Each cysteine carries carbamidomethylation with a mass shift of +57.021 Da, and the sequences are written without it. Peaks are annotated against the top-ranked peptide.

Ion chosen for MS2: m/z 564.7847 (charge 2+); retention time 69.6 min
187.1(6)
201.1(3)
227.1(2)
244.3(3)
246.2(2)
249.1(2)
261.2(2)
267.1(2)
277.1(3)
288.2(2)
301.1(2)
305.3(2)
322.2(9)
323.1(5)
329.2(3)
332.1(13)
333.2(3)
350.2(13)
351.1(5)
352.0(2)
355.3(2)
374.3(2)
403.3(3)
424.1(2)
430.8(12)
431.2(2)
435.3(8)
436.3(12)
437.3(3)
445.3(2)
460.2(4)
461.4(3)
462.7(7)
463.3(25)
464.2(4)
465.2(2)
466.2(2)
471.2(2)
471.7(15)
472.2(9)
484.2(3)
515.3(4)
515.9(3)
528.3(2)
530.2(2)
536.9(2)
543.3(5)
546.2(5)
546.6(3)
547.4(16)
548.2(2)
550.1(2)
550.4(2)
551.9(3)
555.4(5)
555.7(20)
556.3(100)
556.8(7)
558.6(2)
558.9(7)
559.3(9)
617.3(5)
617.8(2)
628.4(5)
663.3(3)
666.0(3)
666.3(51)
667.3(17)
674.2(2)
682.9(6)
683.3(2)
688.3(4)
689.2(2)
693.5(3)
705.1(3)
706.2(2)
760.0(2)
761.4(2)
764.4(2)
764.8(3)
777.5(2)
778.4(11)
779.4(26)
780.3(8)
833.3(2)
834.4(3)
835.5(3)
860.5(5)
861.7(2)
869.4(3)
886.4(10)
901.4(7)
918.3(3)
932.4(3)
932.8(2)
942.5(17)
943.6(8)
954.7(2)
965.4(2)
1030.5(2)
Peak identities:
m/z 436.3: y3 +NFR
m/z 666.3: y5 +TE
m/z 779.4: y6 +L
m/z 942.5: y7 +Y
m/z 471.7: y7++
m/z 187.1: b2 +VS
m/z 350.2: b3 +Y
m/z 463.3: b4 +L
m/z 693.5: b6 +TE
m/z 954.7: b8 +NF
m/z 761.4: y6-H2O
m/z 332.1: b3-H2O
m/z 445.3: b4-H2O
m/z 435.3: a4
m/z 322.2: y2 or a3
m/z 556.3: parent-H2O++
m/z 437.3: y3 13C
m/z 464.2: b4 13C
m/z 667.3: y5 13C
m/z 780.3: y6 13C
m/z 943.6: y7 13C
Plausible peptides: {"VSYLTENFR": "99%"}
Mods: none
Monoisotopic mass: 1127.5611 Da
Error: -5.6 ppm
Matched intensity: 53%
Cleavages seen: 5 of 8
Source protein: Plastid lipid-associated protein/fibrillin conserved domain-containing protein (AB1Y20_005994, A0AB34J3F1)
Protein's organism: Prymnesium parvum
Observed mass: 1127.555 Da

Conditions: Source species: Prymnesium parvum. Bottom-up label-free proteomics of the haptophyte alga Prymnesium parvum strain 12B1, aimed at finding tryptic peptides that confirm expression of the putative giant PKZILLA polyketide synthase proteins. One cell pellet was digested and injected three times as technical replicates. Experimental condition: strain: 12B1; material: lyophilized cell pellet; extract: tryptic peptides (urea/SDS lysate). Proteins were proteolysed with trypsin. MS/MS on Orbitrap Fusion, fragmentation by CID. Fragment m/z values are accurate only to about 0.5.